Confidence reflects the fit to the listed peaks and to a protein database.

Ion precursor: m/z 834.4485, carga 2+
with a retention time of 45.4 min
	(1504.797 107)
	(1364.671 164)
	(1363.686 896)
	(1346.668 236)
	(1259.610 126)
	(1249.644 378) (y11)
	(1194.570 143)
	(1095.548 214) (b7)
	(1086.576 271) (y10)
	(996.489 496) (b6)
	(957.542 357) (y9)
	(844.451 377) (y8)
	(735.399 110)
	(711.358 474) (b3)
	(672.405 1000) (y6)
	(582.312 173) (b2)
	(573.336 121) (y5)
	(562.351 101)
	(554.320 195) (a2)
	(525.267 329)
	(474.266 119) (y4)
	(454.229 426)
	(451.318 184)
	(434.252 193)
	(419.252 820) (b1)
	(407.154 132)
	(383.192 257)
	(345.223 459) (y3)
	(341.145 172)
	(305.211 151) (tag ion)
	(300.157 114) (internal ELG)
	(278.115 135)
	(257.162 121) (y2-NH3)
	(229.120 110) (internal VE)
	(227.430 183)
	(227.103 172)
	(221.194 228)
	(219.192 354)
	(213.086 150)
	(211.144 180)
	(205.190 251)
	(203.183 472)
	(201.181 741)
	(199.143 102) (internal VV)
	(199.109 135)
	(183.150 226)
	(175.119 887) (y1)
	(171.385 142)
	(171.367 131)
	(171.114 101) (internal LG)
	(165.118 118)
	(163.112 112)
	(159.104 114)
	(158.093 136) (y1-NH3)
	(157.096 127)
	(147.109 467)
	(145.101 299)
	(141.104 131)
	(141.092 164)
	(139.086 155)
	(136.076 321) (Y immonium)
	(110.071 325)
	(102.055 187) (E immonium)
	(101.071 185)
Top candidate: (itraq8)-NYELGDVVEAVR (99%)
PTMs: an iTRAQ 8-plex tag on the N-terminus | Elemental formula: C66[13C]7H118N19[15N]O24 | Intensity explained: 45% | Bond coverage: 9 of 11 | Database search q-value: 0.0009 | From protein: E3 ubiquitin-protein ligase RNF31 (RNF31, A0A452G9V5) | Location: 666-677 | Measured neutral mass: 1666.882 Da | Order taken from the database: G5-D6, A10-V11

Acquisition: Taxon: Capra hircus. The sample: strain: Anhui white goat; material: ovary; itraq mix: prepubertal and pubertal ovaries. Peptides were produced with trypsin as the protease. Spectrometer: Q Exactive HF.